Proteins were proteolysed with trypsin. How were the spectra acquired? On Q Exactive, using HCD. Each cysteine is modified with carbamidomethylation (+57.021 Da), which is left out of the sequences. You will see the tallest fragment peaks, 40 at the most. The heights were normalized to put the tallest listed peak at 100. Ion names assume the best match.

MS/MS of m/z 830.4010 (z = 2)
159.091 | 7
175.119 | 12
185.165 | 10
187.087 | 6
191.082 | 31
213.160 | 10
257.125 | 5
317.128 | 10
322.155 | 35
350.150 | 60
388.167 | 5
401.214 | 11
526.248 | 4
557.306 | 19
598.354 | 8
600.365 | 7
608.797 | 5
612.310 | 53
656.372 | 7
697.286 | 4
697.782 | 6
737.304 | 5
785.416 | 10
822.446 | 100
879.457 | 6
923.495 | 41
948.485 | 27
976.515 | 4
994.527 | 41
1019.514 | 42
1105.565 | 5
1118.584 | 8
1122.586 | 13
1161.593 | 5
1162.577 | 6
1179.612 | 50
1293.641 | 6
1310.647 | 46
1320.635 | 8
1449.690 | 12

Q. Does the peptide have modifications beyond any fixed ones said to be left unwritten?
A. None.

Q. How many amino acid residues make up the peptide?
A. Number of residues: 14.

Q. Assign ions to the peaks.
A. 175.12 is y1 +R, 401.21 is y3 +PE, 612.31 is y5 +PN, 822.45 is y7 +PI, 923.50 is y8 +T, 994.53 is y9 +A, 1122.59 is y10 +Q, 1179.61 is y11 +G, 1310.65 is y12 +M, 350.15 is b2 +YW, 737.30 is b6, 976.52 is y9-H2O, 1105.57 is y10-NH3, 1161.59 is y11-H2O, 1162.58 is y11-NH3, 322.16 is a2, 257.13 is internal GQA, 317.13 is internal MGQ, 388.17 is internal MGQA, 159.09 is immonium W

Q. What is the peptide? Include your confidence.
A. YWMGQATPIPNPER [confident]